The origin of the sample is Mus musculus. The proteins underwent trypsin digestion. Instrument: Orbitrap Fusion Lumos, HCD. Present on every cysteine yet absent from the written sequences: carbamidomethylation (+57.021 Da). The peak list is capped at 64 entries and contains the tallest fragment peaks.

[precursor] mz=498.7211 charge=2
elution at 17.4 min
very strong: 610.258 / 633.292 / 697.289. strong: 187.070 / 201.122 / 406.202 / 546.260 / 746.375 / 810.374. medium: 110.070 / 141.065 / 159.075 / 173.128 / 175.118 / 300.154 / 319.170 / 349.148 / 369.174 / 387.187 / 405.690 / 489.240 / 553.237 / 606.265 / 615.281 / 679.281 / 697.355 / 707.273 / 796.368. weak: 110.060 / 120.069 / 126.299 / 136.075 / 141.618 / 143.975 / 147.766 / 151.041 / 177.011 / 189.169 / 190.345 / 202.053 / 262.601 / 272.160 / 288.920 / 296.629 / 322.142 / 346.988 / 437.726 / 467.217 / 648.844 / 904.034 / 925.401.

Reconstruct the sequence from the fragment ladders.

The 2+ precursor ion, m/z 498.7211, has neutral mass 995.428 Da.

From the C-terminus, the y series, with water plus one proton (19.018) as its origin:
y1 175.118: +156.100 = R
y3 319.170: +144.052 = perhaps G + S (order unknown)
y4 406.202: +87.032 = S
y5 553.237: +147.035 = M(+15.99)
y6 610.258: +57.021 = G
y7 697.289: +87.031 = S
y8 810.374: +113.085 = L/I
y9 925.401: +115.027 = D
Gap from the last y ion to MH+: 71.03 = A

Start at 1.007 (a proton) and follow the b series from the N-terminus:
b ion 187.070: +186.063 = perhaps W, or A + D, or E + G (order unknown)
b ion 300.154: +113.084 = L/I
b ion 387.187: +87.033 = S

So far the sequence reads ADLSGM(ox)S[144.052]R, with masses in place of the unread parts. L stands for leucine or isoleucine, which have the same mass.

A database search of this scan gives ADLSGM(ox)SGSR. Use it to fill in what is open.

Gap 144.052 -> GS (144.053)
Calculated mass 995.434 Da; observed 995.428 Da.

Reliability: 99%
Labelled peaks: 159.075 a2, 173.128 int(LS-CO), 175.118 y1, 187.070 b2, 201.122 int(LS), 272.160 a3, 296.629 y6-H2O²⁺, 300.154 b3, 319.170 y3, 349.148 y7²⁺, 369.174 b4-H2O, 387.187 b4, 405.690 y8²⁺, 406.202 y4, 489.240 y5-CH4SO, 546.260 y6-CH4SO, 553.237 y5, 610.258 y6, 633.292 y7-CH4SO, 679.281 y7-H2O, 697.289 y7, 746.375 y8-CH4SO, 810.374 y8, 925.401 y9